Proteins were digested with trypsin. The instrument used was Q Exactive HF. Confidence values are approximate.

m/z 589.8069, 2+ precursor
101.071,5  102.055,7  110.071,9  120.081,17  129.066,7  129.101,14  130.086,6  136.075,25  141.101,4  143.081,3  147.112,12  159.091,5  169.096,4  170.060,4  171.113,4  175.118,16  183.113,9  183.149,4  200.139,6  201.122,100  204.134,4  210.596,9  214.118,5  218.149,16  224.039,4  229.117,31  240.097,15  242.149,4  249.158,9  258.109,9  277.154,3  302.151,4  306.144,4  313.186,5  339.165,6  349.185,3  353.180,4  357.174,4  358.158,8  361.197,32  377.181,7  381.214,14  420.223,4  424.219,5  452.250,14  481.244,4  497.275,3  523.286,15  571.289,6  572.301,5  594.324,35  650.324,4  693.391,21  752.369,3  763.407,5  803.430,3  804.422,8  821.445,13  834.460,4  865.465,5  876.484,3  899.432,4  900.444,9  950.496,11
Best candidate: DLEQVAAAYAK
Conf.: very high, 99%
Mass error: +1.1 ppm | Precursor neutral mass: 1177.599 Da | Residues whose order the peaks leave open: D1-L2
Assigned peaks: immonium Q at 101.071; immonium E at 102.055; y1-H2O at 129.101; y1-NH3 at 130.086; immonium Y at 136.075; AA internal at 143.081; y1 at 147.112; VA internal at 171.113; y2-H2O at 200.139; a2 at 201.122; AAA internal at 214.118; y2 at 218.149; b2 at 229.117; EQ-H2O internal at 240.097; VAA internal at 242.149; EQ internal at 258.109; AAY internal at 306.144; VAAA internal at 313.186; EQV-H2O internal at 339.165; EQV internal at 357.174; b3 at 358.158; AAAY internal at 377.181; y3 at 381.214; y4 at 452.250; y5 at 523.286; y6 at 594.324; y7 at 693.391; y8-NH3 at 804.422; y8 at 821.445; y9 at 950.496